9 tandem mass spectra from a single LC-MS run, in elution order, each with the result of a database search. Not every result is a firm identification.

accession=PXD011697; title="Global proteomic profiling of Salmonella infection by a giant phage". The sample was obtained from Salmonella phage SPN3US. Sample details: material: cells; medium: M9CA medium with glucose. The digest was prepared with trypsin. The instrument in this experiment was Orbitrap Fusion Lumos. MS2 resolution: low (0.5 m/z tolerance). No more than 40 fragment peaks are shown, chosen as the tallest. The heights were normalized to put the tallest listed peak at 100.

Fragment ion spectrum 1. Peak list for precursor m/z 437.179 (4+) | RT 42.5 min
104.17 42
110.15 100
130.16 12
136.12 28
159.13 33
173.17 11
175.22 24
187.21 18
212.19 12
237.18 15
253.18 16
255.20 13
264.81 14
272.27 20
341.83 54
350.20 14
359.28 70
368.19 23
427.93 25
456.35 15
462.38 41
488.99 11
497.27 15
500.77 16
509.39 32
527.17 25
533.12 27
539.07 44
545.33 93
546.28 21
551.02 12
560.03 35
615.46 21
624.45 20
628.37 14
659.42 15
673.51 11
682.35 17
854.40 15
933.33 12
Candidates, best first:
#1 MDDHETYGDHWSPR, probability 0.99
Interpreted peaks: imm. M at 104.17 | imm. H at 110.15 | imm. Y at 136.12 | imm. W at 159.13 | y1 at 175.22 | y2-17 at 255.20 | y2 at 272.27 | y5^2 at 341.83 | y3 at 359.28 | y7^2 at 427.93 | y11^3 at 462.38 | y8^2 at 509.39 | b9^2 or y13-18^3 at 533.12 | y13^3 at 539.07 | y4 at 545.33 | y4 isotope at 546.28 | y9-18^2 at 551.02 | y9^2 at 560.03 | y10-18^2 at 615.46 | y10^2 at 624.45 | b5 at 628.37 | y5 at 682.35 | y7 at 854.40

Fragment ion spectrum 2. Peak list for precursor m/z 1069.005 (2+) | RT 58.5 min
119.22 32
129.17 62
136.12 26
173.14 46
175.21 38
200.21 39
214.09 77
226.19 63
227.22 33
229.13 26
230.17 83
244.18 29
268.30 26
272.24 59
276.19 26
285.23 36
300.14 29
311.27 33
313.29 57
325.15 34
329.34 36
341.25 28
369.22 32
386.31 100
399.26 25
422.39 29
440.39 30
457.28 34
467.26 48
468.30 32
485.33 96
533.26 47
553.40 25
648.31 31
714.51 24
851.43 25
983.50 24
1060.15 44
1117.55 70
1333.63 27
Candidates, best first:
#1 TAVNVVGYTDSTGSHDLNMR, probability 0.90
Interpreted peaks: imm. Y at 136.12 | b2 at 173.14 | y1 at 175.21 | a3 at 244.18 | b3 at 272.24 | b4-17 at 369.22 | b4 at 386.31 | a5 at 457.28 | b5-18 at 467.26 | b5 at 485.33 | y4 at 533.26 | y5 at 648.31 | precursor-18^2 at 1060.15 | y10 at 1117.55 | y12 at 1333.63

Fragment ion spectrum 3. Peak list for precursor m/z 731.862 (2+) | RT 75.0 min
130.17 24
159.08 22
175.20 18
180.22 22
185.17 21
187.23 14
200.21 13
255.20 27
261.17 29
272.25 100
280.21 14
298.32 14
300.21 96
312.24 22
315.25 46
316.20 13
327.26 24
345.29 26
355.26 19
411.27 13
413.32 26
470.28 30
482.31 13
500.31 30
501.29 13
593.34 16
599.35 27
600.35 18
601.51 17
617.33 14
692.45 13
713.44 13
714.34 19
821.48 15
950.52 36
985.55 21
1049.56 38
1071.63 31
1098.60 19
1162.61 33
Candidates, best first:
#1 LM(+15.99)MPISLSFDHR, probability 0.85
Interpreted peaks: y1 at 175.20 | b2 at 261.17 | y2 at 312.24 | y9 at 1071.63

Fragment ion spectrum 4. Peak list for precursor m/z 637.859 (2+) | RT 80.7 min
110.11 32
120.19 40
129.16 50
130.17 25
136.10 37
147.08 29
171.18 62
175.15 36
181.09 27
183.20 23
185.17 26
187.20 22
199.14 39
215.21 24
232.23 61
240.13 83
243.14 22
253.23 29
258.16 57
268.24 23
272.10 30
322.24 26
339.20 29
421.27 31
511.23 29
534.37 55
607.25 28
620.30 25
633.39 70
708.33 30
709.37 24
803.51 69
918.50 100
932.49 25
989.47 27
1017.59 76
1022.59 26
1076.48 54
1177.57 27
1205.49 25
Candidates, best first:
#1 EQVDGLVIVFR, probability 0.99
Source protein: Putative tail sheath protein (SPN3US_0256, G5DEZ9)
Interpreted peaks: imm. F at 120.19 | y1 at 175.15 | b2-18 at 240.13 | b2 at 258.16 | y2 at 322.24 | b3-18 at 339.20 | y3 at 421.27 | b5-18 at 511.23 | y4 at 534.37 | y5 at 633.39 | y7 at 803.51 | y8 at 918.50 | y9 at 1017.59

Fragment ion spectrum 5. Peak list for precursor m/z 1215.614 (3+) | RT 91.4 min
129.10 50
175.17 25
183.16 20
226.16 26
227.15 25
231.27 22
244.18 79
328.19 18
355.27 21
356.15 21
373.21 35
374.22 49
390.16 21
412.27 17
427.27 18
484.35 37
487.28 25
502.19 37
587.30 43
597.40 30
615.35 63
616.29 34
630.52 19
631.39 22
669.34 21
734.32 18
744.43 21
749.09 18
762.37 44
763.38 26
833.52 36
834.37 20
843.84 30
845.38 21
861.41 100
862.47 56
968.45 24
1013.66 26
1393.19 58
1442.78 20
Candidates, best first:
#1 KDEELFVPEEQFELRPEMYPGLAGPIPTTVGR, probability 0.90
Source protein: Putative DNA-directed RNA polymerase beta subunit 3 (SPN3US_0042, G5DED5)
Interpreted peaks: y1 at 175.17 | b2-18 at 226.16 | b2 at 244.18 | b3-18 at 355.27 | b3 at 373.21 | b4 at 502.19 | a5 at 587.30 | b5-18 at 597.40 | b5 at 615.35 | b5 isotope at 616.29 | y6 at 630.52 | a6 at 734.32 | b6-18 at 744.43 | b6 at 762.37 | b6 isotope at 763.38 | b7 at 861.41 | b7 isotope at 862.47 | y10 or b25^3 at 968.45 | y25^2 at 1393.19

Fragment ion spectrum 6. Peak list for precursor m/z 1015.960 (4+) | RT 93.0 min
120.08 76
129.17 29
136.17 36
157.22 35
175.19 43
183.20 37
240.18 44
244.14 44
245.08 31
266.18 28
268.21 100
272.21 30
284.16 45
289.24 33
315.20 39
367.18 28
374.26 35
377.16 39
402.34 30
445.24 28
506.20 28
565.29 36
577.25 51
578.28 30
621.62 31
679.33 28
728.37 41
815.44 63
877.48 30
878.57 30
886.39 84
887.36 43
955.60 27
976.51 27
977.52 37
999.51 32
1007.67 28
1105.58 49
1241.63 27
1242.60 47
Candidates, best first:
#1 EATFQTTEPTRDEFPLGEAGDVM(+15.99)FNDM(+15.99)IASYYINR, probability 0.90
Source protein: Uncharacterized protein (SPN3US_0135, G5DEM8)
Interpreted peaks: imm. F at 120.08 | imm. Y at 136.17 | y1 at 175.19 | y2-17 at 272.21 | b3-18 at 284.16 | y2 at 289.24 | y3 at 402.34 | y4 at 565.29 | b5 at 577.25 | y11-18^2 at 679.33 | y5 at 728.37 | y6 at 815.44 | y7 at 886.39 | y7 isotope at 887.36 | y8 at 999.51

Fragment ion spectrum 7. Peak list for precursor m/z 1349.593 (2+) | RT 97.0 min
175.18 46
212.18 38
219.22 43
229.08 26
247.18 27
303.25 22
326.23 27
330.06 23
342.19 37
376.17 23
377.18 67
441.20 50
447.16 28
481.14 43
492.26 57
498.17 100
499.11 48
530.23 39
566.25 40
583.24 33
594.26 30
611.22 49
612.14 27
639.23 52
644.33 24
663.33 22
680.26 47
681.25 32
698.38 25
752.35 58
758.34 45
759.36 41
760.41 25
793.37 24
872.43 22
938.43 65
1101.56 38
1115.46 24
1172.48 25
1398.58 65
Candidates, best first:
#1 FVEAM(+15.99)NDDFNTPEAYSVLFDMAR, probability 0.99
Interpreted peaks: y1 at 175.18 | a2 at 219.22 | b2-18 or y2-17 at 229.08 | b2 at 247.18 | b3 at 376.17 | y3 at 377.18 | b4 at 447.16 | y4 at 492.26 | a5 at 566.25 | b5 at 594.26 | y5 at 639.23 | a6 at 680.26 | y6 at 752.35 | y8 or b8 at 938.43 | y9 at 1101.56 | y10 at 1172.48 | y12 at 1398.58

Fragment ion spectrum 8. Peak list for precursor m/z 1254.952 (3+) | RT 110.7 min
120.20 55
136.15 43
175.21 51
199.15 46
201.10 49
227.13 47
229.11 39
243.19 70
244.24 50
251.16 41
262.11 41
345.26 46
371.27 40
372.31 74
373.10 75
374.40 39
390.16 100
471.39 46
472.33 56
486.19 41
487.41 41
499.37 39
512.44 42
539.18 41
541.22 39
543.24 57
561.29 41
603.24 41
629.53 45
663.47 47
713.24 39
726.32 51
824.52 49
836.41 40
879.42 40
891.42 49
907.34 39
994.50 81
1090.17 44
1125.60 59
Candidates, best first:
#1 QNFLQTDASINHGNSGGALVNSLGELMGINTLSFDK, probability 0.60
Interpreted peaks: imm. F at 120.20 | b2 at 243.19 | y2 at 262.11 | b3 at 390.16 | y7 at 824.52 | b18^2 at 907.34 | y9 at 994.50 | y10 at 1125.60

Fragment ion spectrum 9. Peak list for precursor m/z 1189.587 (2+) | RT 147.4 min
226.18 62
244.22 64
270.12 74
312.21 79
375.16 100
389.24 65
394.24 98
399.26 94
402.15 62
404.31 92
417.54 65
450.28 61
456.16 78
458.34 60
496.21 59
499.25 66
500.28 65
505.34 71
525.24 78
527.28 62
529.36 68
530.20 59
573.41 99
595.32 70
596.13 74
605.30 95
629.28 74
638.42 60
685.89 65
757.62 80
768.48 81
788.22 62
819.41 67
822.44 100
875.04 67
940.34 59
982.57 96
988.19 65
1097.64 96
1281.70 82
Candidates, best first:
#1 TEYMVASESVALDTLGFEFLR, probability 0.90
Interpreted peaks: b3 at 394.24 | b4 at 525.24 | y6 at 768.48 | y8 at 982.57 | y9 at 1097.64 | y11 or b12 at 1281.70